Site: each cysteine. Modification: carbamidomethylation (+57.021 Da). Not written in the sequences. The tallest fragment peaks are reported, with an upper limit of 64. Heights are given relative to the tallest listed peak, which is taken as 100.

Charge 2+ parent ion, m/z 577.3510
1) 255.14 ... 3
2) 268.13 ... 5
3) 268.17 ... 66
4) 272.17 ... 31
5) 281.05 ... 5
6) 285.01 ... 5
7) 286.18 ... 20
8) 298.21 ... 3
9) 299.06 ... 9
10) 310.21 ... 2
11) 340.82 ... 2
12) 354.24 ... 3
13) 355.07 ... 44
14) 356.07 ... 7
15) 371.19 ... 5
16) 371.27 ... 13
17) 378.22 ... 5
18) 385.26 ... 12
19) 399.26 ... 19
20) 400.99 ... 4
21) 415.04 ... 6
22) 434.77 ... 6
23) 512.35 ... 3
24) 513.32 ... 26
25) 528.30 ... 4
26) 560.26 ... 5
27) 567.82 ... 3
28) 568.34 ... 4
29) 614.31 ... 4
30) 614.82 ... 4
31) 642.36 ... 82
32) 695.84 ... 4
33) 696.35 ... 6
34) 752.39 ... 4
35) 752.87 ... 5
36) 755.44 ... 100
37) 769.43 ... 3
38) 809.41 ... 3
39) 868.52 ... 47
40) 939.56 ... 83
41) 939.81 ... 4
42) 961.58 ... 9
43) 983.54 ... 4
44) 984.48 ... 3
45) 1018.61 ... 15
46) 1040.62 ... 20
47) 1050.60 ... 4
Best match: LTALLEQLPR
Confidence in the match: 0.50
Runners-up: LTALLEQIPR, 0.50
Observed mass: 1152.687 Da
Fragment annotation (top candidate): 272.17 (y2) | 385.26 (y3) | 513.32 (y4) | 642.36 (y5) | 755.44 (y6) | 378.22 (y6++) | 868.52 (y7) | 434.77 (y7++) | 939.56 (y8) | 1040.62 (y9) | 286.18 (b3) | 399.26 (b4) | 512.35 (b5) | 255.14 (y2-NH3) | 268.17 (b3-H2O) | 961.58 (b9-H2O) | 371.27 (a4) | 298.21 (int. ALL) | 371.19 (int. LEQ)

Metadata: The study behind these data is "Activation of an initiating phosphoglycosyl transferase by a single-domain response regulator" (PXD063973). Organism(s): Myxococcus xanthus DK 1622. The sample: strain: DK1622 background; material: cells. The peptides result from digestion with trypsin. MS/MS on Orbitrap Exploris 480, fragmentation by HCD.